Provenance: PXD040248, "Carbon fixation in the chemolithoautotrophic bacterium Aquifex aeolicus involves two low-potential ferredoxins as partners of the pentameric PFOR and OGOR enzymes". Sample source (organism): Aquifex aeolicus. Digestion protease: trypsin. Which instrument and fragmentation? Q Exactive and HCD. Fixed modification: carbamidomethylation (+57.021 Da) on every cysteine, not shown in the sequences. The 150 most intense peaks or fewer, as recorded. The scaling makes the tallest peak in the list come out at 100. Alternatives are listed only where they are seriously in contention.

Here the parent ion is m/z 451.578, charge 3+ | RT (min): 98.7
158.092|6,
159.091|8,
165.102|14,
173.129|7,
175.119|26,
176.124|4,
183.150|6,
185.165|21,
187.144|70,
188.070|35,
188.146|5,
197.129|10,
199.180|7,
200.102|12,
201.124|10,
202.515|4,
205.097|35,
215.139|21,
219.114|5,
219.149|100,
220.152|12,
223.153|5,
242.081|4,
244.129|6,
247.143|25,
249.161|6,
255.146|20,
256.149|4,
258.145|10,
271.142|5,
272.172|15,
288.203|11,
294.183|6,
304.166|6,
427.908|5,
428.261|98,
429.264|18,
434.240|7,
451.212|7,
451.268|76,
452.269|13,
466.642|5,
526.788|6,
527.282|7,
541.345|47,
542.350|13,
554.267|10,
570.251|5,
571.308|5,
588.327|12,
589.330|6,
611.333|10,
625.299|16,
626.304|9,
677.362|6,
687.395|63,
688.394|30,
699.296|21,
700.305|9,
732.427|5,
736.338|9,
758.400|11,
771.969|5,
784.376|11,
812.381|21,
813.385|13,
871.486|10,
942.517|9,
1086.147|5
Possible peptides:
- KDYYEILGVPR: 99%
Mods: none
Elemental formula: C63H97N15O18
Calculated mass: 1351.7136 Da
Matched intensity: 29%
Cleavages seen: 7 of 10
Protein match: Chaperone protein DnaJ 2 (dnaJ2, O66921)
Residues: 7-17
Observed mass: 1351.712 Da
Order not fixed by the main ion series: K1-D2, G8-V9
Assignments:
m/z 428.26: y4
m/z 541.35: y5
m/z 175.12: y1
m/z 699.30: b5
m/z 812.38: b6
m/z 255.15: y2-NH3
m/z 429.26: y4 13C
m/z 272.17: y2
m/z 813.39: b6 13C
m/z 542.35: y5 13C
m/z 700.31: b5 13C
m/z 244.13: b2
m/z 158.09: y1-NH3
m/z 570.25: b4
m/z 256.15: y2-NH3 13C
m/z 176.12: y1 13C